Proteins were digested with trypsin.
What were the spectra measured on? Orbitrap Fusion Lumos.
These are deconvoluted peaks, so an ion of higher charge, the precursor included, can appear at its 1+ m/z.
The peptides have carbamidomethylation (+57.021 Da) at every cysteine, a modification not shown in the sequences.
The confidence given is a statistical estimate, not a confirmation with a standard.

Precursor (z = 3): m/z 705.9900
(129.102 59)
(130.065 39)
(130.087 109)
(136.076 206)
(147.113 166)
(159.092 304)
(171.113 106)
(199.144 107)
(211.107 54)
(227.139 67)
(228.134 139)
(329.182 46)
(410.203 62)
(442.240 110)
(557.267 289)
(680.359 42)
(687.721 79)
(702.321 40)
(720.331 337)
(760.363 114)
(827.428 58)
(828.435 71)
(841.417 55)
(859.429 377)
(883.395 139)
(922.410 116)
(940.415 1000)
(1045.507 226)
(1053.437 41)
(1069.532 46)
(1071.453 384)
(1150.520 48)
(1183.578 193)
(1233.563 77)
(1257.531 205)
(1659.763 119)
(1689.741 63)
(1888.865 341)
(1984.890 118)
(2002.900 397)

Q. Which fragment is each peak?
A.
ion	m/z
y8	940.415
y9	1071.453
b9	859.429
y6	720.331
imm W	159.092
y5	557.267
b10	1045.507
imm Y	136.076
y10	1257.531
y1	147.113
y7	883.395
y8-H2O	922.410
b8	760.363
y4	442.240
y1-NH3	130.087
b2	171.113
b12	1233.563
y14	1689.741
b5-NH3	410.203
y1-H2O	129.102
b9-H2O	841.417
y9-H2O	1053.437
y6-H2O	702.321

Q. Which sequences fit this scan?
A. LGAGQFGEVWMGYYN[Deamidated]GHTK - very high

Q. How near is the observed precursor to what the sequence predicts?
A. The calculated m/z is 705.9913, so the error is -1.8 ppm.

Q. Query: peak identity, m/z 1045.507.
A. m/z 1045.507 is b10: the first 10 residues (LGAGQFGEVW), charge 1+.

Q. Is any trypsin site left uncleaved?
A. Count: 0.

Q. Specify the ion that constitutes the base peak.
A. You are looking at y8 at m/z 940.415, which corresponds to the last 8 residues (GYYNGHTK), charge 1+.